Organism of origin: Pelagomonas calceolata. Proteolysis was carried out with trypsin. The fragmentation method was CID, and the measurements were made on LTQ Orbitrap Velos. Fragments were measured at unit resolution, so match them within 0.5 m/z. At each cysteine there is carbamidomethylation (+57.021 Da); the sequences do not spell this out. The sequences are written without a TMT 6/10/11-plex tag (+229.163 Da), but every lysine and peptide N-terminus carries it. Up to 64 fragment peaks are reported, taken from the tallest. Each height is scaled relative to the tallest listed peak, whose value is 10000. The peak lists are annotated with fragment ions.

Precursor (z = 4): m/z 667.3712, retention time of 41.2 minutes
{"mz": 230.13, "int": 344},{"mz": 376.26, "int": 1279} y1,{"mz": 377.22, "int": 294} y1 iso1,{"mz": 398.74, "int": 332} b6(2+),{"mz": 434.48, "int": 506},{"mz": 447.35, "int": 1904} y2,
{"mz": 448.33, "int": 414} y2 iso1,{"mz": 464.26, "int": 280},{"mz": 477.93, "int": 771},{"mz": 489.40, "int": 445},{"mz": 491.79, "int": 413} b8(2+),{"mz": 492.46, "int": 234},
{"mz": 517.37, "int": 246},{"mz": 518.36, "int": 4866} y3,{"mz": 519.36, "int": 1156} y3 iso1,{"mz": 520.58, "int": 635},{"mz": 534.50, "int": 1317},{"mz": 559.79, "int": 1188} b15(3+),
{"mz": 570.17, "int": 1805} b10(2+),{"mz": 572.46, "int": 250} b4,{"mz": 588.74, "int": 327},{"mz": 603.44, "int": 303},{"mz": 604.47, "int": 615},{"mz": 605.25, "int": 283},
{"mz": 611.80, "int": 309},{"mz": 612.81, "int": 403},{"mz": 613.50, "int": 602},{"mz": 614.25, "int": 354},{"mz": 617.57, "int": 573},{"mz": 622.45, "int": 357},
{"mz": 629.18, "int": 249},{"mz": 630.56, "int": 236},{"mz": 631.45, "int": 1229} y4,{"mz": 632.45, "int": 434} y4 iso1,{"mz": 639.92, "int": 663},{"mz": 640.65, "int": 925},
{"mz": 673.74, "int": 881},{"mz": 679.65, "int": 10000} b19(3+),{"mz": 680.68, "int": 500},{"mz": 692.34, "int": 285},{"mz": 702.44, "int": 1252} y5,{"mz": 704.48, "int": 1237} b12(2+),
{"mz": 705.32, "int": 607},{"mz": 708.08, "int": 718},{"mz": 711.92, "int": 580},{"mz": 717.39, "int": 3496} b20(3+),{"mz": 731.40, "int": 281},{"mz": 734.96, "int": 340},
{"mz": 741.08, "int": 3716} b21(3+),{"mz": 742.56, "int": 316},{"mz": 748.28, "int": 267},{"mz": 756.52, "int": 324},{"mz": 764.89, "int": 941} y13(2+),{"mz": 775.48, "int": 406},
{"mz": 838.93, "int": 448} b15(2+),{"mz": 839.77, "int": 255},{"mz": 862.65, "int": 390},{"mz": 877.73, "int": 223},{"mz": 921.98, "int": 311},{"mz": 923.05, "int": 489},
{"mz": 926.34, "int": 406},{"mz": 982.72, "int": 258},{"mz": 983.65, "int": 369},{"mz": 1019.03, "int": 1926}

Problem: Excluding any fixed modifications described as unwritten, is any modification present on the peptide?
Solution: No modification to report.

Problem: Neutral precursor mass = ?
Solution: 2665.456 Da, calculated as (m/z − 1.00728) × 4.

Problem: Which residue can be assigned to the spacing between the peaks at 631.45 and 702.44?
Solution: The separation is 70.99, consistent with alanine (A) at residue mass 71.04.

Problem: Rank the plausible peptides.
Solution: TVAASHADGVRLPGDSSNAIAAK, very strong

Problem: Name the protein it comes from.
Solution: Malate dehydrogenase (PECAL_2P29950, A0A8J2SMG9), residues 326 to 348.

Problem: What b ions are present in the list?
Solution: b4, b6, b8, b10, b12, b15, b19, b20 and b21.

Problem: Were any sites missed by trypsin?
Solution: 1 altogether: after R11.